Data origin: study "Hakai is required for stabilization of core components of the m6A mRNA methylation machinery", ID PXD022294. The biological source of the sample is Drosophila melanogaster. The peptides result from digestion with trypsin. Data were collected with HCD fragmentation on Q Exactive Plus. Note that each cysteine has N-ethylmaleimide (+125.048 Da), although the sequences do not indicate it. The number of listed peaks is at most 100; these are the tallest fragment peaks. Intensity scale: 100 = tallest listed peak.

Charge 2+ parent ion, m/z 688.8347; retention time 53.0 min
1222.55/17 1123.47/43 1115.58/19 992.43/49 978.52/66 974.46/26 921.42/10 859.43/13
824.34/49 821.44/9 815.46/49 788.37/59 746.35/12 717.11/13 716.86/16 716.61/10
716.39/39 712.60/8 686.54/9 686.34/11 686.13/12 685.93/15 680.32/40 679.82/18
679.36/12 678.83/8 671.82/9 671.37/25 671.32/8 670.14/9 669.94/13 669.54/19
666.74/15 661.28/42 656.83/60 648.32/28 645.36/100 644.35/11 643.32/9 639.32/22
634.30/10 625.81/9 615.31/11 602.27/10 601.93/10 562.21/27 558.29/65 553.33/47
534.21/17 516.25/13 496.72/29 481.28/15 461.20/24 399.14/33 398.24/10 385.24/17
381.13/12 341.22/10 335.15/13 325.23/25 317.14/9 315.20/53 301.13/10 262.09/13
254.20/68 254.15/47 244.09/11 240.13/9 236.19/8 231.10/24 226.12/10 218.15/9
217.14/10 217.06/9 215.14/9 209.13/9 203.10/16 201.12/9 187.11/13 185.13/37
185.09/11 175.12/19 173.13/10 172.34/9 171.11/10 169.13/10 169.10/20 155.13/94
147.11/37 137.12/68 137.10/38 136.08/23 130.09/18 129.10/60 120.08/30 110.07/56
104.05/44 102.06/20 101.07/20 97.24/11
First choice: M(+15.99)NHYVYPAMVK(+8.01) (confident, 99%)
Modified residues: oxidation on M1 and a heavy SILAC label on K11 | Monoisotopic mass: 1375.6508 Da | Error: +2.9 ppm | Bond coverage: 10 of 10 | Residues the ladder does not order: none
Peak annotations: 104.05 M immonium, 110.07 H immonium, 136.08 Y immonium, 137.12 y1-H2O, 155.13 y1, 169.10 PA internal, 236.19 y2-H2O, 254.20 y2, 262.09 b2, 301.13 HY internal, 335.15 b3-CH4SO, 381.13 b3-H2O, 385.24 y3, 399.14 b3, 461.20 b7^2, 496.72 b8^2, 534.21 a4, 553.33 y5, 558.29 y9^2, 562.21 b4, 615.31 y10^2, 656.83 prec-CH4SO^2, 661.28 b5, 679.82 prec-H2O^2, 680.32 prec-NH3^2, 716.39 y6, 815.46 y7, 824.34 b6, 978.52 y8, 992.43 b8, 1115.58 y9, 1123.47 b9, 1222.55 b10